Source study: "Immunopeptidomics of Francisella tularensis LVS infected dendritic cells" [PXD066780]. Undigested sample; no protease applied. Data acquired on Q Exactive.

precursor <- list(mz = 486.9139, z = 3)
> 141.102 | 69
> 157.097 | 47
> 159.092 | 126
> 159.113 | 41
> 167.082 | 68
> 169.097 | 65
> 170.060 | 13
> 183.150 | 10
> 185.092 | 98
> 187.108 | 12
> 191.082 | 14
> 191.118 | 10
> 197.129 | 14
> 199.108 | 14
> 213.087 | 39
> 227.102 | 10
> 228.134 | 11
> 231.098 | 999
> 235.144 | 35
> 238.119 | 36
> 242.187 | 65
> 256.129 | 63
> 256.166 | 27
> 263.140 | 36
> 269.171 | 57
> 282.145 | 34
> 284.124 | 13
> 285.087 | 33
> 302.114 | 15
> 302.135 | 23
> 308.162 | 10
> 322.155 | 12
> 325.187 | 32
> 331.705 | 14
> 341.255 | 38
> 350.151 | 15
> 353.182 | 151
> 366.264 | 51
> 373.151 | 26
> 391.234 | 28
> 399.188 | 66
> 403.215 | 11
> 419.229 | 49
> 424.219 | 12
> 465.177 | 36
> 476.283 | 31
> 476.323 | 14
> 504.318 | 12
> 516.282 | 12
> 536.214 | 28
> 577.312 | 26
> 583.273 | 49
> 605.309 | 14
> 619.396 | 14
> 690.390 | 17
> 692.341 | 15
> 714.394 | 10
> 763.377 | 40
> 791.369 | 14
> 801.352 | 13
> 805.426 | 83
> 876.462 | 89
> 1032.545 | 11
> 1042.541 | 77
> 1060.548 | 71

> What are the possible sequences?
IKVYWDAPSPAPD (0.99)

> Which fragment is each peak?
231.10 [y2], 353.18 [internal APSP], 159.09 [W immonium], 185.09 [internal PS], 876.46 [b7], 805.43 [b6], 1042.54 [b9-H2O], 1060.55 [b9], 141.10 [internal AP-CO], 167.08 [internal PS-H2O], 399.19 [y4], 242.19 [b2], 169.10 [internal AP], 256.13 [internal APS], 583.27 [y6], 157.10 [internal PS-CO], 213.09 [y2-H2O], 341.26 [b3], 263.14 [internal VY], 238.12 [internal APS-H2O], 465.18 [internal YWD], 235.14 [internal VY-CO], 282.15 [internal PSP], 536.21 [internal YWDA], 391.23 [internal KVY], 577.31 [internal KVYW], 373.15 [internal WDA], 302.14 [y3], 350.15 [internal YW], 302.11 [internal WD], 476.32 [a4], 284.12 [y3-H2O], 322.16 [internal YW-CO], 504.32 [b4], 403.22 [b6(2+)], 1032.55 [a9]

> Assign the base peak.
The ion y2 accounts for m/z 231.098: the last 2 residues (PD), charge 1+.

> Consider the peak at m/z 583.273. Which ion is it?
m/z 583.273 corresponds to y6, i.e. the last 6 residues (PSPAPD), charge 1+.

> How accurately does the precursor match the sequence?
m/z (calc) = 486.9136; error = +0.5 ppm.